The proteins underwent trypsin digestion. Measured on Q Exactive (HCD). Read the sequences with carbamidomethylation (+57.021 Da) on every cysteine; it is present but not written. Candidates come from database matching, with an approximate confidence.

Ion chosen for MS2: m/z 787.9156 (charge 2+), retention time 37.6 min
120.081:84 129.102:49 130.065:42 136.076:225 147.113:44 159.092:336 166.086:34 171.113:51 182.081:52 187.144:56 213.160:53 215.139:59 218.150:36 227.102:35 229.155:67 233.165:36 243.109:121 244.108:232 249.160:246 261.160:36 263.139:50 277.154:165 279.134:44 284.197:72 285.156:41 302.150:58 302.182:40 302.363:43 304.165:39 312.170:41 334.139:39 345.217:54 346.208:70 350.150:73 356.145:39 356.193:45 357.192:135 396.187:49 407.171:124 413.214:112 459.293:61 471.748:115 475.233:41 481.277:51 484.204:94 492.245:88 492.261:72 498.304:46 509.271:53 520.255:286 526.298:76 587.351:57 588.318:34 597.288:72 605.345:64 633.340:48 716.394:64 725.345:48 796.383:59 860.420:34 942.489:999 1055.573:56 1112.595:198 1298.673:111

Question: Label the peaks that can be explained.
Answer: 147.11 = y1, 218.15 = y2, 346.21 = y3, 459.29 = y4, 587.35 = y5, 716.39 = y6, 942.49 = y8, 471.75 = y8^2, 1055.57 = y9, 1112.60 = y10, 1298.67 = y11, 277.15 = b2, 520.26 = b4, 633.34 = b5, 129.10 = y1-H2O, 249.16 = a2, 492.26 = a4, 605.35 = a5, 171.11 = internal GL, 227.10 = internal PE, 244.11 = internal WG, 350.15 = internal YW, 356.15 = internal PEE, 357.19 = internal WGL, 407.17 = internal YWG, 484.20 = internal PEEQ, 597.29 = internal PEEQI, 725.35 = internal PEEQIQ, 136.08 = Imm-Y, 159.09 = Imm-W

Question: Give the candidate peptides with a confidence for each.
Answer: IYWGLPEEQIQAK (99%)

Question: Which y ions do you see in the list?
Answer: y1, y2, y3, y4, y5, y6, y8, y9, y10 and y11.

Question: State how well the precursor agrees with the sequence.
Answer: The calculated value is m/z 787.9143, and the resulting error is +1.7 ppm.